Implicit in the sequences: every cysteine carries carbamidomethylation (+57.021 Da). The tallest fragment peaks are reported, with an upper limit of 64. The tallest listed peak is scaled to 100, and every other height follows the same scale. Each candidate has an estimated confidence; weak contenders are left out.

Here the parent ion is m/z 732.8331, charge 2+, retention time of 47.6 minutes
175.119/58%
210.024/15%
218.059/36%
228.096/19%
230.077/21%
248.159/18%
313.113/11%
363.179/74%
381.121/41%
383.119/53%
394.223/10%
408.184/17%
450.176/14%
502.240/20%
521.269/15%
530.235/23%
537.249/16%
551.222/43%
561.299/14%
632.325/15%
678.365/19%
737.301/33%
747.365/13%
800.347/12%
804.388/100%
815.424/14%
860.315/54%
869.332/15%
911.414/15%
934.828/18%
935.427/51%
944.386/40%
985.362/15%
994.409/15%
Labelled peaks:
248.159  y2
408.184  y3
521.269  y4
747.365  y6
804.388  y7
935.427  y8
530.235  b5
944.386  b9
228.096  b3-H2O
502.240  a5
Sequences that fit: {"ASSFHMGPELCTK": "99%"}
PTMs: only the fixed ones | Molecular formula: C62H97N17O20S2 | Calculated monoisotopic mass: 1463.6537 Da | Error: -1.4 ppm | Backbone bonds with an ion: 6 of 12 | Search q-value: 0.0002 | Stretches of unproven order: A1-H5, P8-E9, T12-K13

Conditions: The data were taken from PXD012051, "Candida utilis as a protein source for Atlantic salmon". Species sampled: Salmo salar. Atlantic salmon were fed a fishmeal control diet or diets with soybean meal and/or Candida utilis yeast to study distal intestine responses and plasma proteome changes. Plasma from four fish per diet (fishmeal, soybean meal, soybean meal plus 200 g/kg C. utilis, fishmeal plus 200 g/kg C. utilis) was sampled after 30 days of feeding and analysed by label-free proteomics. Recorded for this sample: material: blood plasma. Protein cleavage by trypsin. The mass spectrometer used for acquisition was Q Exactive.